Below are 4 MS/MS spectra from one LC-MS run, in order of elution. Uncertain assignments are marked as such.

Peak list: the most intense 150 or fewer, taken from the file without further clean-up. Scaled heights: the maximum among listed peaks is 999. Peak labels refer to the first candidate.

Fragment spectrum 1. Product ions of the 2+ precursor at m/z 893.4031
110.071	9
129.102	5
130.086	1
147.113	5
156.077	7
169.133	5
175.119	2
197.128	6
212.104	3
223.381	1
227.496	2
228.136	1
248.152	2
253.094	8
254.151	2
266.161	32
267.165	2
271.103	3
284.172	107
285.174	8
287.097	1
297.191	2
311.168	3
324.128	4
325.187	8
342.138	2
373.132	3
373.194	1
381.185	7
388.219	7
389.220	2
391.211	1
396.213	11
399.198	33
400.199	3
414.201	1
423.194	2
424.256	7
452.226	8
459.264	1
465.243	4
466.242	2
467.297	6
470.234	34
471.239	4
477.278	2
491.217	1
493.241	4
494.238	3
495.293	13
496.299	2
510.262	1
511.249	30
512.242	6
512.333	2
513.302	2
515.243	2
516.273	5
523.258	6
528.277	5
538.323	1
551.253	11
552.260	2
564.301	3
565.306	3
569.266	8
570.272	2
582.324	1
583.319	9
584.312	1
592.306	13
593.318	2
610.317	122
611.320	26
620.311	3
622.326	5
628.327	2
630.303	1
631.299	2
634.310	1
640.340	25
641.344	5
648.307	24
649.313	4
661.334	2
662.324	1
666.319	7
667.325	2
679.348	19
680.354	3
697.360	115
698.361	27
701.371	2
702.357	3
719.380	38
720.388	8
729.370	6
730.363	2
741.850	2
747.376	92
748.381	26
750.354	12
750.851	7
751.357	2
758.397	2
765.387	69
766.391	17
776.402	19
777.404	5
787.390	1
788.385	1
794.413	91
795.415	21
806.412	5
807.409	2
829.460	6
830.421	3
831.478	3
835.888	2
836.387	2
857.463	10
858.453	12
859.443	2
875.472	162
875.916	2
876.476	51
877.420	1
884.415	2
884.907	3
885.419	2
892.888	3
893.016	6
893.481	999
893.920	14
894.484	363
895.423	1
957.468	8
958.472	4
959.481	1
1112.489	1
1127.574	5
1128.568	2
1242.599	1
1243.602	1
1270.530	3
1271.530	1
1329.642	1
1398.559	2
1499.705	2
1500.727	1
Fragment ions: 147.113 y(1) +K, 388.219 y(4) +P[+15.9949]GA, 459.264 y(5) +A, 516.273 y(6) +G, 631.299 y(7) +D, 787.390 y(8) +R, 957.468 y(10) +P[+15.9949]G, 1127.574 y(12) +GL, 564.301 y(12)++, 1242.599 y(13) +D, 1329.642 y(14) +S, 1499.705 y(16) +P[+15.9949]G, 750.354 y(16)++, 835.888 y(18)++ +GN, 287.097 b(3) +DGN, 1270.530 b(13), 1398.559 b(15) +GA, 129.102 y(1)-H2O, 130.086 y(1)-NH3, 414.201 y(9)-NH3++, 470.234 y(10)-H2O++, 741.850 y(16)-NH3++, 389.220 y(4) 13C, 750.851 y(16)++ 13C, 751.357 y(16)++ 13C2, 836.387 y(18)++ 13C, 958.472 y(10) 13C, 959.481 y(10) 13C2, 1128.568 y(12) 13C, 1243.602 y(13) 13C, 1271.530 b(13) 13C
Top candidate: DGNP[+15.9949]GSDGLP[+15.9949]GRDGAP[+15.9949]GAK
Confidence: 0.30
Also possible: something unlisted, probability 0.70

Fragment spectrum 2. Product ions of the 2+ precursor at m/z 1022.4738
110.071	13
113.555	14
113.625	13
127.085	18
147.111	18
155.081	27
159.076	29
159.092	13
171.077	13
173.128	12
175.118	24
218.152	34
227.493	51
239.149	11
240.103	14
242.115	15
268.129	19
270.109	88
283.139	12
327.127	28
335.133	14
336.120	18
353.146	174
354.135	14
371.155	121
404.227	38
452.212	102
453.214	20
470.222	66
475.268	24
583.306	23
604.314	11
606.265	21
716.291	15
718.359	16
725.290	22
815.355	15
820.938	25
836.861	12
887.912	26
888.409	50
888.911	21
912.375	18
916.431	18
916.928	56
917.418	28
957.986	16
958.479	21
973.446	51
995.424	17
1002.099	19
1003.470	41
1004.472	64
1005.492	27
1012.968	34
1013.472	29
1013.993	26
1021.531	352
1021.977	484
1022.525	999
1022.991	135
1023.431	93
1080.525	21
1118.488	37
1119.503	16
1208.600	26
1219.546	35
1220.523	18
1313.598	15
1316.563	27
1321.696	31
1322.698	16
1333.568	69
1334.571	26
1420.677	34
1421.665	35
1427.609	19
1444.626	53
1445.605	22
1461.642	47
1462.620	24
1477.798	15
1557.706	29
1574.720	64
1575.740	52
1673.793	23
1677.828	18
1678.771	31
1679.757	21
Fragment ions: 147.111 y(1) +K, 218.152 y(2) +A, 404.227 y(3) +W, 475.268 y(4) +A, 604.314 y(5) +E, 718.359 y(6) +N, 1003.470 y(9) +GNN, 1118.488 y(10) +D, 1219.546 y(11) +T, 1333.568 y(12) +N, 1461.642 y(13) +Q, 1574.720 y(14) +I, 1673.793 y(15) +V, 887.912 y(16)++ +T, 270.109 b(2) +[+26.0157]-DQ, 371.155 b(3) +T, 470.222 b(4) +V, 583.306 b(5) +I, 815.355 y(7)-NH3, 1316.563 y(12)-NH3, 1444.626 y(13)-NH3, 1557.706 y(14)-NH3, 353.146 b(3)-H2O, 354.135 b(3)-NH3, 452.212 b(4)-H2O, 242.115 a(2), 159.092 immonium W, 453.214 b(4)-H2O 13C, 888.409 y(16)++ 13C, 888.911 y(16)++ 13C2, 1334.571 y(12) 13C
Top candidate: [+26.0157]-DQTVIQNTDGNNNEAWAK
Confidence: 0.90
Monoisotopic mass: 2042.9294 Da; Error: +1.8 ppm; Protein: Serotransferrin (TF, Q29443); Protein positions: 561-578; Organism: Bos taurus

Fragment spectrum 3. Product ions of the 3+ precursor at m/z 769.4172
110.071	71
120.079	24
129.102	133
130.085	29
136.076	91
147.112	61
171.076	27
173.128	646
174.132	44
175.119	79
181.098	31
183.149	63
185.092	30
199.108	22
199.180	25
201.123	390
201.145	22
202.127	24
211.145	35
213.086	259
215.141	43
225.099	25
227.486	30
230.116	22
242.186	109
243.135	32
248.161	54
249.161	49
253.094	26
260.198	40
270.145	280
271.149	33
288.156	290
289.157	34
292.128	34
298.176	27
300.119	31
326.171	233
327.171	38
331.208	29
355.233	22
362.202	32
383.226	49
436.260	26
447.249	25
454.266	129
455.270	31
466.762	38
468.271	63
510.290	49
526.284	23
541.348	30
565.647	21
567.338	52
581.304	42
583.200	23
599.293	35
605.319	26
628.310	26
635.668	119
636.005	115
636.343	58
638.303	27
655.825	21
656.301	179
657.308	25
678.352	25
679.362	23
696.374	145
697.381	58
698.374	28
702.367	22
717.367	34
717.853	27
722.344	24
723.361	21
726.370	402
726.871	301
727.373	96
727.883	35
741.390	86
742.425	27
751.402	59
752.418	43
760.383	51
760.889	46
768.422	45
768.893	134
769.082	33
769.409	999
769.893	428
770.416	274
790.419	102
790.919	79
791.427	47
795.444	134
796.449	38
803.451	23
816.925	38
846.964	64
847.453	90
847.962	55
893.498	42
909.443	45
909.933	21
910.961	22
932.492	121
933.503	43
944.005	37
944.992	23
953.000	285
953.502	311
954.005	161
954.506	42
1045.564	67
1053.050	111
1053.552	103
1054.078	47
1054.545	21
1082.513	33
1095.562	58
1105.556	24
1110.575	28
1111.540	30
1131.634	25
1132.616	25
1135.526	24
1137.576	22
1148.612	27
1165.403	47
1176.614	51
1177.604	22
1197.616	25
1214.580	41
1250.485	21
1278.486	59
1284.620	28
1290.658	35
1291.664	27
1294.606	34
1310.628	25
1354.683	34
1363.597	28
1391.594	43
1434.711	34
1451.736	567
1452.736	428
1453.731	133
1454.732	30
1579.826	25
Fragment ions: 175.119 y(1) +R, 331.208 y(3) +GV, 468.271 y(4) +H, 567.338 y(5) +V, 696.374 y(6) +E, 795.444 y(7) +V, 932.492 y(8) +H, 466.762 y(8)++, 1095.562 y(9) +Y, 1354.683 y(12) +GTT, 1451.736 y(13) +P, 726.370 y(13)++, 1579.826 y(14) +K, 790.419 y(14)++, 846.964 y(15)++ +L, 953.000 y(17)++ +PD, 1053.050 y(19)++ +SL, 201.123 b(2) +TV, 288.156 b(3) +S, 1434.711 y(13)-NH3, 717.367 y(13)-H2O++, 717.853 y(13)-NH3++, 944.005 y(17)-H2O++, 270.145 b(3)-H2O, 383.226 b(4)-H2O, 678.352 b(13)-H2O++, 910.961 b(17)-NH3++, 173.128 a(2), 769.082 prec+++, 183.149 int. LP-CO, 185.092 int. PD-CO, 211.145 int. LP, 213.086 int. PD, 242.186 int. LK, 298.176 int. SLP, 326.171 int. LPD, 454.266 int. PDLK, 110.071 immonium H, 136.076 immonium Y, 174.132 a(2) 13C, 202.127 b(2) 13C, 271.149 b(3)-H2O 13C, 289.157 b(3) 13C, 327.171 int. LPD 13C, 455.270 int. PDLK 13C, 697.381 y(6) 13C, 726.871 y(13)++ 13C, 727.373 y(13)++ 13C2, 790.919 y(14)++ 13C, 791.427 y(14)++ 13C2, 796.449 y(7) 13C, 933.503 y(8) 13C, 953.502 y(17)++ 13C, 954.005 y(17)++ 13C2, 954.506 y(17)++ 13C3, 1053.552 y(19)++ 13C, 1452.736 y(13) 13C, 1453.731 y(13) 13C2, 1454.732 y(13) 13C3
Top candidate: TVSLPDLKPGTTYHVEVHGVR with an M+1 precursor
Confidence: 0.99
Monoisotopic mass: 2304.2226 Da; Protein: Tenascin XB (TNXB, A0AAA9RSG2); Protein positions: 1137-1157; Organism: Bos taurus

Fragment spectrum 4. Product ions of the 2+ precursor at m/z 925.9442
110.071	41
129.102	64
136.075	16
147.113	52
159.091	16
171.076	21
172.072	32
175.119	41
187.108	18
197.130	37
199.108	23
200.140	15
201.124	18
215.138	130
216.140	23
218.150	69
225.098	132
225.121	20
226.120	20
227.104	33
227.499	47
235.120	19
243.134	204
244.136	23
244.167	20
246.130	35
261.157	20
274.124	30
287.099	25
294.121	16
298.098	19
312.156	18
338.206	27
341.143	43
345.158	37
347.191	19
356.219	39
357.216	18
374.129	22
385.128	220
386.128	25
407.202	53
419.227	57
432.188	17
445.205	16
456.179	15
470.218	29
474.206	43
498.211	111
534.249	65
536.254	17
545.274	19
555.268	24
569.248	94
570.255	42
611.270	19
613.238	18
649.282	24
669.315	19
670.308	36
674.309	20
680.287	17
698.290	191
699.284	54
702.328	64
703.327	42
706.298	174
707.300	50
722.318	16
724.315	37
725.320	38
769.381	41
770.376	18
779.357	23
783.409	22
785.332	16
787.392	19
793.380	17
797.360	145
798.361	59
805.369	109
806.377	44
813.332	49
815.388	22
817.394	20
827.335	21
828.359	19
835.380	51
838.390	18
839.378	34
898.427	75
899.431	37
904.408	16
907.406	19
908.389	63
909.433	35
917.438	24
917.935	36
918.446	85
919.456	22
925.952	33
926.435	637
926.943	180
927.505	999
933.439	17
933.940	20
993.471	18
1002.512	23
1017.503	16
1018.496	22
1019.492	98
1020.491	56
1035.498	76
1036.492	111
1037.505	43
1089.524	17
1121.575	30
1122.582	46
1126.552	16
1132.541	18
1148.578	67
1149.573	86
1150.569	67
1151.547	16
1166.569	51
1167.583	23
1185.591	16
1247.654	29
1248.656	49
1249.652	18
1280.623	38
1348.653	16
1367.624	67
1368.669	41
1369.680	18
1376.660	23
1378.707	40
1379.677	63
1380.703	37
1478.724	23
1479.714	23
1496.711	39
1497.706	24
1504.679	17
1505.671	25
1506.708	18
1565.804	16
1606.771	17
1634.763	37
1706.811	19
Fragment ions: 147.113 y(1) +K, 218.150 y(2) +A, 347.191 y(3) +E, 498.211 y(4) +E[+21.9819], 724.315 y(6) +PE, 1035.498 y(9) +PTI, 1148.578 y(10) +L, 1247.654 y(11) +V, 1378.707 y(12) +M, 172.072 b(2) +NG, 287.099 b(3) +D, 374.129 b(4) +S, 1504.679 b(14), 129.102 y(1)-H2O, 200.140 y(2)-H2O, 201.124 y(2)-NH3, 706.298 y(6)-H2O, 1017.503 y(9)-H2O, 456.179 b(5)-NH3, 917.438 prec-NH3++, 707.300 y(6)-H2O 13C, 917.935 prec-NH3++ 13C, 1149.573 y(10) 13C, 1150.569 y(10) 13C2, 1505.671 b(14) 13C
Top candidate: NGDSVMVLPTIPEEEAK plus a sodium ion in place of a proton (+21.982 Da), site not determined
Confidence: 0.90
Protein: Peroxiredoxin-6 (PRDX6, O77834); Protein positions: 183-199; Organism: Bos taurus

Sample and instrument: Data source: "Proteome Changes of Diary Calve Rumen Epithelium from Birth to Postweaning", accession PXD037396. The sample derives from Bos taurus. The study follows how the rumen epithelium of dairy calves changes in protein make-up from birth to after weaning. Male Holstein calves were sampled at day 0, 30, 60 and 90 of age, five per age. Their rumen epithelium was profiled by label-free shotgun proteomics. Enzyme used for proteolysis: trypsin. The peptide ions were fragmented by HCD; the mass spectrometer was Q Exactive HF.